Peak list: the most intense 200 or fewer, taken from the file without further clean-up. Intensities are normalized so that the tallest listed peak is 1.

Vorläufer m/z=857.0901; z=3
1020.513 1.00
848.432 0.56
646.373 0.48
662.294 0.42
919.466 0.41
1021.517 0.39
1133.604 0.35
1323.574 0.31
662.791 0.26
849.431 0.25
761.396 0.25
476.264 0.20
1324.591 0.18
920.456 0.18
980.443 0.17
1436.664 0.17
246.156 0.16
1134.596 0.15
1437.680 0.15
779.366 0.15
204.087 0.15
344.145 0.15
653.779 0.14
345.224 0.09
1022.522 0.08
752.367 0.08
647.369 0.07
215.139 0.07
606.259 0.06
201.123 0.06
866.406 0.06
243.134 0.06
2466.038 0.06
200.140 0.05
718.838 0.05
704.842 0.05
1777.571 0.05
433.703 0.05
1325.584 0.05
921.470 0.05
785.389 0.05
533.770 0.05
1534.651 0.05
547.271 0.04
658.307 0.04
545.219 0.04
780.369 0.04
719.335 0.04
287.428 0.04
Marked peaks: 215.139 a_2+, 243.134 b_2+, 246.156 y_2+, 344.145 int(IDD), 345.224 y_3+, 433.703 b_8++, 476.264 y_4+, 547.271 b_10++, 606.259 b_5-NH3+, 646.373 y_6+, 653.779 b_12-NH3++, 662.294 b_12++, 662.791 b_12++ iso1, 718.838 b_13++, 719.335 b_13++ iso1, 761.396 y_7+, 779.366 b_7+, 780.369 b_7+ iso1, 848.432 y_8+, 849.431 y_8+ iso1, 866.406 b_8+, 919.466 y_9+, 980.443 b_9+, 1020.513 y_10+, 1021.517 y_10+ iso1, 1022.522 y_10+ iso2, 1133.604 y_11+, 1323.574 b_12+, 1436.664 b_13+, 1437.680 b_13+ iso1
Best hit: IENHEGVSNIDDIITASDGIMVAR (near certain)
PTMs: none
Molecular formula: C107H177N31O40S
Bonds covered: 15 of 23
Protein: Pyruvate kinase (TRIADDRAFT_35480, B3RNS0)
Position in protein: 227-250
Measured neutral mass: 2568.248 Da

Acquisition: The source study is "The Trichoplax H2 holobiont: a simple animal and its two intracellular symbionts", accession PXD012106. In terms of species, the sample is from Trichoplax sp. H2. Sample details: material: whole animals. Proteins were cut into peptides with trypsin. Acquisition details: instrument Q Exactive, fragmentation HCD.